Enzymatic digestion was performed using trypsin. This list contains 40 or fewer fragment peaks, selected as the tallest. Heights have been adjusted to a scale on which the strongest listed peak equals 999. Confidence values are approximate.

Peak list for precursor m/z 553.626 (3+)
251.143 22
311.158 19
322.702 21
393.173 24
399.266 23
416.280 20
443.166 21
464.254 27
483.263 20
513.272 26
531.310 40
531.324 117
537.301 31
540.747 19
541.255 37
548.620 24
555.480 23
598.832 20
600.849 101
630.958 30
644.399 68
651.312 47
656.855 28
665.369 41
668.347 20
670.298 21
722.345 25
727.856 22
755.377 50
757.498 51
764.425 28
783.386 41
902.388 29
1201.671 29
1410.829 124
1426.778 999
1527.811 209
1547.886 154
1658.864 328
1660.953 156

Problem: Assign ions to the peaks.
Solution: 322.702 y5²⁺ | 399.266 y3-NH3 | 531.324 y4 | 541.255 int(PEKAD) | 600.849 y10²⁺ | 644.399 y5 | 656.855 y11-NH3²⁺ | 665.369 y11²⁺ | 670.298 int(PEKADE) | 757.498 y6 | 764.425 y13²⁺ | 902.388 b8 | 1426.778 y12 | 1527.811 y13 | 1658.864 precursor

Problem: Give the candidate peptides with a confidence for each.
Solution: MTPEKADELIDKLR (prob. 99%)

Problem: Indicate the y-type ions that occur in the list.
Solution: y4, y5, y6, y10, y11, y12 and y13.

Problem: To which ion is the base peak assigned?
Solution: m/z 1426.778 is y12: the last 12 residues (PEKADELIDKLR), charge 1+.